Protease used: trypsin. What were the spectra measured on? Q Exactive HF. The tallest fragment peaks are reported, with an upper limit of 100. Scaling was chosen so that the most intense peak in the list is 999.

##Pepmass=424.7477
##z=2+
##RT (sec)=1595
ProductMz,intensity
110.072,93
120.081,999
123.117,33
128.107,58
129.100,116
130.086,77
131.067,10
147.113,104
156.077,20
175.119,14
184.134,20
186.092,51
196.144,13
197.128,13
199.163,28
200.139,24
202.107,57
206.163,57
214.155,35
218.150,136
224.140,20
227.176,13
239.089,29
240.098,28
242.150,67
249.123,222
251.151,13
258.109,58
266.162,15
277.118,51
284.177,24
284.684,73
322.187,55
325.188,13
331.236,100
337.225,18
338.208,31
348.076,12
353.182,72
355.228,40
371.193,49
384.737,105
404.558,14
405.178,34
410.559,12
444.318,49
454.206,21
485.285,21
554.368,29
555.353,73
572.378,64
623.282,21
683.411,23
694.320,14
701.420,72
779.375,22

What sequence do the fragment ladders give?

At charge 2+, a precursor m/z of 424.7477 gives a neutral mass of 847.481 Da.

In the y series, reading runs from the C-terminus and begins at water plus a proton (19.018):
y1 147.113: +128.095 = K
y2 218.150: +71.037 = A
y3 331.236: +113.086 = L/I
y4 444.318: +113.082 = L/I
y5 572.378: +128.060 = Q
y6 701.420: +129.042 = E
MH+ exceeds the last y ion by 147.07, corresponding to F

b series, read from the N-terminus, beginning at a proton (1.007):
b2 277.118: +276.111 = possibly E + F (order not shown)
b3 405.178: +128.060 = Q

The matched peptide reads FEQLLAK and has a calculated mass of 847.480 Da. Note that the steps do not separate L from I.

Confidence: confident, 99%
Fragment ions: immonium F 120.08, y1-NH3 130.09, y1 147.11, y2-H2O 200.14, internal QL-CO 214.16, y2 218.15, internal LL 227.18, internal EQ-H2O 240.10, internal QL 242.15, a2 249.12, internal EQ 258.11, b2 277.12, y3 331.24, internal EQL-H2O 353.18, internal EQL 371.19, b3 405.18, y4 444.32, y5-NH3 555.35, y5 572.38, y6-H2O 683.41, y6 701.42